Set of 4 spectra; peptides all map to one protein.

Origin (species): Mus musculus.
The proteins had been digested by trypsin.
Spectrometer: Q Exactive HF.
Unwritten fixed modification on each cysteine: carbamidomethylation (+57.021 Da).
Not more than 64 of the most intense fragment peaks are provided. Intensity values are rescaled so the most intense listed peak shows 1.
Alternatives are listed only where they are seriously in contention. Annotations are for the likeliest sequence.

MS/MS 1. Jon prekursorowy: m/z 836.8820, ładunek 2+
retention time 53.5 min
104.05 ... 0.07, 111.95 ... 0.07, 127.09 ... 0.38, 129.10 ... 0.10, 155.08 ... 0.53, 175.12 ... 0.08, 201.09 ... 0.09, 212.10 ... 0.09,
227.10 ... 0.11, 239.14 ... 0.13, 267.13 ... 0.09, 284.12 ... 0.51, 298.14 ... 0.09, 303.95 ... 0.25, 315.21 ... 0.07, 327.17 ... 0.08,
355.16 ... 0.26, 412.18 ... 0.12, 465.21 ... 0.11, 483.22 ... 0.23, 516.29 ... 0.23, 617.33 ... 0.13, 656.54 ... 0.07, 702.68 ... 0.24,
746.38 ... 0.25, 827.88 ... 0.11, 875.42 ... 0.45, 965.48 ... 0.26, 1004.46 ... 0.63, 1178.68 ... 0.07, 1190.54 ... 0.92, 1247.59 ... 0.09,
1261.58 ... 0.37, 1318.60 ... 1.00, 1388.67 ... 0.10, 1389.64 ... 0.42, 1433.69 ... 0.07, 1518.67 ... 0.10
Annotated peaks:
175.12	y1 +R
516.29	y5
617.33	y6 +T
746.38	y7 +E
875.42	y8 +E
1004.46	y9 +E
1190.54	y10 +W
1261.58	y11 +A
1318.60	y12 +G
1389.64	y13 +A
1518.67	y14 +E
155.08	b2 +GP
284.12	b3 +E
355.16	b4 +A
412.18	b5 +G
483.22	b6 +A
465.21	b6-H2O
127.09	a2
327.17	a4
827.88	parent-H2O++
201.09	int. EA
227.10	int. PE
298.14	int. PEA
Candidates, best first:
* GPEAGAWEEETGGLNR - 99%

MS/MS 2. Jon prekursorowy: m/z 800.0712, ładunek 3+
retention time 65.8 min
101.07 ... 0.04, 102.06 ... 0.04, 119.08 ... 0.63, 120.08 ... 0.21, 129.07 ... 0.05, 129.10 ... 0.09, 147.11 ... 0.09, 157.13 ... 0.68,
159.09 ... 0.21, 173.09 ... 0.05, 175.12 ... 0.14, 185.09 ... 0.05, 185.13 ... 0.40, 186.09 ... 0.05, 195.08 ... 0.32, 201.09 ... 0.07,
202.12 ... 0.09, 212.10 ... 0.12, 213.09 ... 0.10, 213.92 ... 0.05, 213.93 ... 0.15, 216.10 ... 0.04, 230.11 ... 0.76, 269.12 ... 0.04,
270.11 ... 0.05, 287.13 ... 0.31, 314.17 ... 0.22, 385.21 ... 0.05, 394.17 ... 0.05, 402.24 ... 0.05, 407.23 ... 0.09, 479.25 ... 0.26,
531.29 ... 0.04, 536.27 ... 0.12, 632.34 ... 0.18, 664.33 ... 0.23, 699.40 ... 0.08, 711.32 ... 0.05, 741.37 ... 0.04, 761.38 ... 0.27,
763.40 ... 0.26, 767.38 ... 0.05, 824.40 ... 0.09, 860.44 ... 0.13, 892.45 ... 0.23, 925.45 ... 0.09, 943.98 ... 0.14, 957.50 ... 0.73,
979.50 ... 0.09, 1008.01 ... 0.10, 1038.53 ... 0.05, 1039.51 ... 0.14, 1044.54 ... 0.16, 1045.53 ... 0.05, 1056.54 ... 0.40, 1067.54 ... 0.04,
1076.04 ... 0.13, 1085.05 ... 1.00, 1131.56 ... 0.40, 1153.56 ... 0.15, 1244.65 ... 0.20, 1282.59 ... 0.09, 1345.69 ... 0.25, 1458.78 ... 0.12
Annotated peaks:
175.12	y1 +R
402.24	y3 +QV
531.29	y4 +E
632.34	y5 +T
761.38	y6 +E
860.44	y7 +V
957.50	y8 +P
479.25	y8++
1044.54	y9 +S
1131.56	y10 +S
1244.65	y11 +L
1345.69	y12 +T
1458.78	y13 +L
943.98	y17++
979.50	y18++ +A
1008.01	y19++ +G
1056.54	y20++ +P
1085.05	y21++ +G
230.11	b2 +TQ
287.13	b3 +G
1076.04	y21-H2O++
212.10	b2-H2O
213.09	b2-NH3
269.12	b3-H2O
270.11	b3-NH3
202.12	a2
129.07	int. GA
185.09	int. SP
186.09	int. QG
101.07	Q immonium
102.06	E immonium
120.08	F immonium
Candidates, best first:
* TQGPGAFGSHLTLSSPVETEQVR - 99%
Probably co-isolated: AIEASSTVGQTAENFEVQEM(ox)LK [z=3] - y1 147.11, b2 185.13, b3 314.17, b4 385.21, y3 407.23, y4 536.27, y5 664.33, y6 763.40, y8 1039.51, y9 1153.56, y10 1282.59

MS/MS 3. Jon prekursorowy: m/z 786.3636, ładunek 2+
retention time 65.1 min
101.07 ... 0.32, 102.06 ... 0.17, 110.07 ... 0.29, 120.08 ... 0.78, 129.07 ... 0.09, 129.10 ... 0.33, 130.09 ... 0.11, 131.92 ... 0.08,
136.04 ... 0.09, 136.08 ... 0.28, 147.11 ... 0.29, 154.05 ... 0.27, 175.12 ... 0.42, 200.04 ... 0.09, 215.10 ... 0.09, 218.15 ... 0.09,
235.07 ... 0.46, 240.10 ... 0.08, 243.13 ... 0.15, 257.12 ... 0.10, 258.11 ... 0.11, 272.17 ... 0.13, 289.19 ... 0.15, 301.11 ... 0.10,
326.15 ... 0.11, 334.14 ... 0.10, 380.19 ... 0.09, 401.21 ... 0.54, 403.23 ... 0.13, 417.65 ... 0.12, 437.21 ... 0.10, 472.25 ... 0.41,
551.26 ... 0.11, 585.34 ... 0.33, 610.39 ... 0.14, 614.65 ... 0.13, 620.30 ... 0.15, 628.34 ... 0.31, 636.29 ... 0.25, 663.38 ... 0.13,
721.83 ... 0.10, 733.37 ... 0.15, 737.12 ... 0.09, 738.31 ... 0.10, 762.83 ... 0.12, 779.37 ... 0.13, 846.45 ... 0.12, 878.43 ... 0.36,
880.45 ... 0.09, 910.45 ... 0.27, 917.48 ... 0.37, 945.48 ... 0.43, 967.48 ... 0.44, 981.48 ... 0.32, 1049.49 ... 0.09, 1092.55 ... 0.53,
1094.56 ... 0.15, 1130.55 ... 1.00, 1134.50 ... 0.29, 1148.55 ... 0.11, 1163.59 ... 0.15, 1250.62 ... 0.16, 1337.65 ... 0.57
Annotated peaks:
175.12	y1 +R
401.21	y3 +PE
472.25	y4 +A
585.34	y5 +L
945.48	y8 +CSL
1092.55	y9 +F
1163.59	y10 +A
1250.62	y11 +S
1337.65	y12 +S
235.07	b2 +SM(ox)
258.11	b3-CH4SO
102.06	E immonium
120.08	F immonium
Candidates, best first:
* SM(ox)SSAFCSLLAPER - 99%
Probably co-isolated: AGQSVYSFLATEGSR [z=2] - b2 129.07, b3 257.12, y6 620.30, y8 880.45, y9 967.48, y10 1130.55

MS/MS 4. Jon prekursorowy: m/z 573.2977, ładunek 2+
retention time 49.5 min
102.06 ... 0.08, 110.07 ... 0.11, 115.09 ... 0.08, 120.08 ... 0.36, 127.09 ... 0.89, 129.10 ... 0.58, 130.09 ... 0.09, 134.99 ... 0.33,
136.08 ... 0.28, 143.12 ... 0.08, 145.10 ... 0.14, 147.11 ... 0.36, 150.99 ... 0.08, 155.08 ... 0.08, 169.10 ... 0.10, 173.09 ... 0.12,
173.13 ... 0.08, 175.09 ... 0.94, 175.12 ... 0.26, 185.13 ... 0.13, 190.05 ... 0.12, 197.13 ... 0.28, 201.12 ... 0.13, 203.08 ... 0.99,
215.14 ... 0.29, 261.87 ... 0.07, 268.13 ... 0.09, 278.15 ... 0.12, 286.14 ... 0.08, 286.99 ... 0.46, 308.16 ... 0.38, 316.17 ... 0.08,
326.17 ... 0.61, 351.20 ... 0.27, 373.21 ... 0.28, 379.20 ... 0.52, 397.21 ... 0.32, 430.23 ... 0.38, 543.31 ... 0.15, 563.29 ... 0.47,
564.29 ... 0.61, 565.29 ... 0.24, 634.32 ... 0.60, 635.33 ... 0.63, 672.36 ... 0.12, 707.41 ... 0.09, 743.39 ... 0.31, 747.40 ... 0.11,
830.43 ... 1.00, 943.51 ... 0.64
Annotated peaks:
147.11	y1 +K
373.21	y3 +PE
430.23	y4 +G
543.31	y5 +L
672.36	y6 +E
743.39	y7 +A
830.43	y8 +S
943.51	y9 +L
203.08	b2 +AM
316.17	b3 +L
129.10	y1-H2O
130.09	y1-NH3
175.09	a2
564.29	parent-H2O++
397.21	int. ELGP
102.06	E immonium
Candidates, best first:
* AMLSAELGPEK - 99%

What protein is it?
Ras and Rab interactor 1 (Rin1, Q921Q7).

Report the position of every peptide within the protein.
SMSSAFCSLLAPER (338-351), AMLSAELGPEK (400-410), TQGPGAFGSHLTLSSPVETEQVR (463-485), GPEAGAWEEETGGLNR (712-727).

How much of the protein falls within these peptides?
The peptides include 64 of the 763 residues of the protein (8%).